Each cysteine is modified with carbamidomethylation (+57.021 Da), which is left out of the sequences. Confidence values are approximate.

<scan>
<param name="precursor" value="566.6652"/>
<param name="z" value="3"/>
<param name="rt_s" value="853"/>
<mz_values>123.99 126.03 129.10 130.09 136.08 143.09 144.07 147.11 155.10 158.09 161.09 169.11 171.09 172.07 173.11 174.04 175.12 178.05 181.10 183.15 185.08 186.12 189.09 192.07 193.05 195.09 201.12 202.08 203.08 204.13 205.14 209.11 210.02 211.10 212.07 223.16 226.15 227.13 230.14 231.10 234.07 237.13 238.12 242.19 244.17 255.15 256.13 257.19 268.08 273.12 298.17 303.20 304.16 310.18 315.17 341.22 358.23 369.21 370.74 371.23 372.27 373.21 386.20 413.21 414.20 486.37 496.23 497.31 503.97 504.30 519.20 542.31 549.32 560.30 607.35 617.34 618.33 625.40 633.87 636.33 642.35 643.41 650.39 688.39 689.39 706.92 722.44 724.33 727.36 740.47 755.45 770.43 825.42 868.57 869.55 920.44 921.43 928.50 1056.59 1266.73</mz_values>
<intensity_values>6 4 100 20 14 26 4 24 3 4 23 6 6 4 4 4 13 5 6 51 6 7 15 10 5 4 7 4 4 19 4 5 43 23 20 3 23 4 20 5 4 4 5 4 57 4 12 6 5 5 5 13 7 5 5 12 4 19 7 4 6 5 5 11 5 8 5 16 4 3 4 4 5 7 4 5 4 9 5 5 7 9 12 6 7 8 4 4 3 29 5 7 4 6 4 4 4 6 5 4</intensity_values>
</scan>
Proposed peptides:
* STPLSDTKKPSALKPK (secure, 99%)
Theoretical neutral mass: 1696.9723 Da; Mass error: +0.8 ppm; Matched intensity: 37%; Backbone bonds with an ion: 9 of 15; Species: Mus musculus
Assigned peaks:
- 129.10: y1-H2O+
- 147.11: y1+
- 161.09: a2+
- 189.09: b2+
- 227.13: y2-NH3+
- 238.12: int. PSA-H2O
- 244.17: y2+
- 256.13: int. PSA
- 298.17: int. PLS
- 369.21: int. PSAL
- 370.74: y7++
- 372.27: y3+
- 413.21: int. PLSD
- 503.97: y14+++
- 625.40: y6-H2O+
- 643.41: y6+
- 650.39: y12++
- 706.92: y13++
- 740.47: y7+
- 755.45: y14++
- 868.57: y8+

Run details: Species of origin: Mus musculus. Experimental condition: strain: C57BL/6J; material: retina; extract: global proteome (no glycan enrichment). Peptides were generated by digestion with trypsin. Instrument of acquisition: LTQ Orbitrap Velos.